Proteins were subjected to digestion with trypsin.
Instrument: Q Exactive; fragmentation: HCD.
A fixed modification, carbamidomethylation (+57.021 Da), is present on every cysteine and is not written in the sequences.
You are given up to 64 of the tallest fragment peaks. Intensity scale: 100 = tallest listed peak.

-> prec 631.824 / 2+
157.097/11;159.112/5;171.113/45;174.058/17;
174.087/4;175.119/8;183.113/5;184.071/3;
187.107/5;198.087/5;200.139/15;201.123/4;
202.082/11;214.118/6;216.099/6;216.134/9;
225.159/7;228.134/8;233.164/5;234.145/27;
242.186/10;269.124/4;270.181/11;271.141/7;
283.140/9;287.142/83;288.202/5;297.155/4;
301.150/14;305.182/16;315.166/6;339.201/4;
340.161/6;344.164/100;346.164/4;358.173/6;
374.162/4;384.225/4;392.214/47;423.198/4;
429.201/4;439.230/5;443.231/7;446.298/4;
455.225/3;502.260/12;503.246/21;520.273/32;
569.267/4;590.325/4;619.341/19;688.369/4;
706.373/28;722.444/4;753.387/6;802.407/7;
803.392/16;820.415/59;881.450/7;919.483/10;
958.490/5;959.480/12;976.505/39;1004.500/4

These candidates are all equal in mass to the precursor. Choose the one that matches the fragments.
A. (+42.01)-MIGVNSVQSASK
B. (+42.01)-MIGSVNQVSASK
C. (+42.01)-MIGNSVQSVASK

Answer: A
Match counts for b and y ions: 13 for A, 9 for B and 8 for C.

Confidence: confident, 99%
Peak identities: 344.164 (b(3)), 287.142 (b(2)), 820.415 (y(8)), 392.214 (y(4)), 171.113 (IG internal), 976.505 (y(10)), 520.273 (y(5)), 706.373 (y(7)), 234.145 (y(2)), 503.246 (y(5)-NH3), 619.341 (y(6)), 174.058 (b(1)), 305.182 (y(3)), 803.392 (y(8)-NH3), 200.139 (VQ-CO internal), 301.150 (VNS internal), 959.480 (y(10)-NH3), 502.260 (y(5)-H2O), 202.082 (NS internal), 270.181 (IGV internal), 157.097 (GV internal), 919.483 (y(9)), 283.140 (VNS-H2O internal), 216.134 (y(2)-H2O), 228.134 (VQ internal), 271.141 (GVN internal), 443.231 (b(4)), 802.407 (y(8)-H2O), 315.166 (SVQ internal), 214.118 (VN internal), 358.173 (GVNS internal), 216.099 (QS internal), 198.087 (QS-H2O internal), 958.490 (y(10)-H2O), 159.112 (SV-CO internal), 187.107 (SV internal), 384.225 (IGVN internal), 174.087 (NS-CO internal), 297.155 (SVQ-H2O internal), 688.369 (y(7)-H2O), 184.071 (NS-H2O internal)